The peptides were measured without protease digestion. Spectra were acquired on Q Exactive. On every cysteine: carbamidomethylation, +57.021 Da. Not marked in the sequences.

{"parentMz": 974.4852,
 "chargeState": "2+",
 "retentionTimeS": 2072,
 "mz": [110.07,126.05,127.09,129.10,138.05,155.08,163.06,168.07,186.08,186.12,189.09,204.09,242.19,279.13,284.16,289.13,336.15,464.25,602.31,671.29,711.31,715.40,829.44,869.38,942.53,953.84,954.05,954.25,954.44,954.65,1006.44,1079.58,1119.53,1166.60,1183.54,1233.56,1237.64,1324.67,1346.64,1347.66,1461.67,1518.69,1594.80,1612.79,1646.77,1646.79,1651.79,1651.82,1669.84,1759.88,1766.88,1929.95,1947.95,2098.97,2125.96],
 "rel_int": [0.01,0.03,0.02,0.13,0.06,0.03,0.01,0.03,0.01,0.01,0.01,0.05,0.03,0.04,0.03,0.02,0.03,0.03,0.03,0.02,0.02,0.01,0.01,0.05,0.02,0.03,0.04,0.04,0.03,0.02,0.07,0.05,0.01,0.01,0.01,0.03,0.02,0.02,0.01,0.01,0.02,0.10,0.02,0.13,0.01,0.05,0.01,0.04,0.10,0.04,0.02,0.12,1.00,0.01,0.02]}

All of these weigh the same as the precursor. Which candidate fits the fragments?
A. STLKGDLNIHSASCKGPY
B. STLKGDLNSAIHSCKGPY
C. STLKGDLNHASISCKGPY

A, that is, STLKGDLNIHSASCKGPY.

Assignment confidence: confident
Annotated peaks: 1947.95 is p | 1612.79 is b_15 | 1669.84 is b_16 | 1518.69 is y_14 | 1006.44 is y_9 | 1646.79 is y_15 | 869.38 is y_8 | 1079.58 is b_10 | 279.13 is y_2 | 1651.82 is b_16-H2O | 1759.88 is y_16 | 284.16 is b_3-H2O | 464.25 is y_4 | 336.15 is y_3 | 1233.56 is y_11 | 602.31 is b_6 | 711.31 is y_6 | 1237.64 is b_12 | 1461.67 is y_13 | 1324.67 is b_13 | 1766.88 is b_17 | 1594.80 is b_15-H2O | 942.53 is b_9 | 1347.66 is y_12 isotope | 829.44 is b_8 | 1346.64 is y_12 | 110.07 is Imm-H | 189.09 is b_2 | 1119.53 is y_10 | 715.40 is b_7 | 1166.60 is b_11